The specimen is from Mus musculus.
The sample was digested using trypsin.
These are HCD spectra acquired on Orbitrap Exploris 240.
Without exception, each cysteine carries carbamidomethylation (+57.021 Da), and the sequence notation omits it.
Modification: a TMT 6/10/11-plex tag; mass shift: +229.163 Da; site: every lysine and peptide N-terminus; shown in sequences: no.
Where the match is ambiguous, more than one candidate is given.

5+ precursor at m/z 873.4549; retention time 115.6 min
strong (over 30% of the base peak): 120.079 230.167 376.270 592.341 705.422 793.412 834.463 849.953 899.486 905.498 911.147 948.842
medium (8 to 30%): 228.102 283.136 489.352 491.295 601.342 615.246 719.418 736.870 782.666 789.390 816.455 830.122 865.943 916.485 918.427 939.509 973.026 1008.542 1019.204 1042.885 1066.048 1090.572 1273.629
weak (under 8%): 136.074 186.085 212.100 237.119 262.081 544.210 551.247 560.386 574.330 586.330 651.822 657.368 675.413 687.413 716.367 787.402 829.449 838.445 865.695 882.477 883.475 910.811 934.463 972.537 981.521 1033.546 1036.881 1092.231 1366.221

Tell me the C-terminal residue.
That is lysine (K).

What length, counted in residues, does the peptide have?
Number of residues: 33.

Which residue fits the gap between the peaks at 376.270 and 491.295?
They sit 115.025 apart, and that matches aspartate (D) (residue mass 115.027).

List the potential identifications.
MLAEDELRDAVLLVFAN(+0.98)KQDLPNAM(+15.99)NAAEITDK [0.95]

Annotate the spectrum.
  120.079 imm. F
  186.085 int NA
  212.100 int PN
  230.167 whole tag
  262.081 int M(+15.99)N
  283.136 int PNA
  376.270 y1
  491.295 y2
  544.210 int PNAM(+15.99)N
  574.330 y3-H2O
  592.341 y3
  601.342 int N(+0.98)KQ
  615.246 int PNAM(+15.99)NA
  651.822 b9 2+
  687.413 y4-H2O
  705.422 y4
  716.367 int N(+0.98)KQD
  736.870 b11 2+
  789.390 b5
  793.412 b12 2+
  816.455 y5-H2O
  830.122 b18 3+
  834.463 y5
  849.953 b13 2+
  899.486 b14 2+
  905.498 y6
  911.147 b20 3+
  918.427 b6
  948.842 b21 3+
  973.026 b15 2+
  1008.542 b16 2+
  1019.204 b23 3+
  1042.885 b24 3+
  1066.048 b17 2+
  1090.572 y8
  1366.221 b20 2+

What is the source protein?
ADP-ribosylation factor 1 (Arf1, P84078), residues 110 to 142 (other genes whose proteins hold it: 1).

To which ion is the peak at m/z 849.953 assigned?
Ion: b13 2+. m/z: 849.953. Corresponds to the first 13 residues (MLAEDELRDAVLL), charge 2+.